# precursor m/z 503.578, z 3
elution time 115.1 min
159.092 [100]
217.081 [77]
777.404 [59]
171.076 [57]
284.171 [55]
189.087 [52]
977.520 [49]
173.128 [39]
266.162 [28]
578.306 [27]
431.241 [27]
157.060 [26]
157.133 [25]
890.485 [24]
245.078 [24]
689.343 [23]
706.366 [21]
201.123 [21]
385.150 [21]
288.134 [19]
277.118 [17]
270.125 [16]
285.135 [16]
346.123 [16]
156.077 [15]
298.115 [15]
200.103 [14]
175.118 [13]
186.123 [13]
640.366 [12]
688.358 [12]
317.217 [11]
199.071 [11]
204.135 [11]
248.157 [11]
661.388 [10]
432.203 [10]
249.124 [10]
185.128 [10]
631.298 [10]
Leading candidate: TDEWSLAQFFHK, very high
Modified residues: none
Elemental formula: C71H97N17O20
Matched intensity: 71%
Bond coverage: 9 of 11
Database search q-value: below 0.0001
Organism: Cupriavidus metallidurans
Observed mass: 1507.712 Da
Residues the ladder does not order: T1-D2, H11-K12
Matched peaks:
159.092 [100] imm. W
217.081 [77] b2
777.404 [59] y6
171.076 [57] ?
284.171 [55] y2
189.087 [52] a2
977.520 [49] y8
173.128 [39] internal SL-CO
266.162 [28] y2-H2O
578.306 [27] y4
431.241 [27] y3
157.060 [26] ?
157.133 [25] internal LA-CO
890.485 [24] y7
245.078 [24] internal DE
689.343 [23] y5-NH3
706.366 [21] y5
201.123 [21] internal SL
385.150 [21] ?
288.134 [19] ?
277.118 [17] ?
270.125 [16] ?
285.135 [16] internal FH
346.123 [16] b3
156.077 [15] ?
298.115 [15] ?
200.103 [14] internal AQ
175.118 [13] ?
186.123 [13] ?
640.366 [12] ?
688.358 [12] ?
317.217 [11] ?
199.071 [11] b2-H2O
204.135 [11] ?
248.157 [11] ?
661.388 [10] ?
432.203 [10] internal FFH
249.124 [10] ?
185.128 [10] internal LA
631.298 [10] ?

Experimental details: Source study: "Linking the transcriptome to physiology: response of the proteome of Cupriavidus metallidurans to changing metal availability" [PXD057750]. Source species: Cupriavidus metallidurans CH34. The sample: medium: Tris-buffered mineral salt medium with sodium gluconate. The proteins were cleaved with trypsin. Acquisition: HCD on Orbitrap Exploris 480.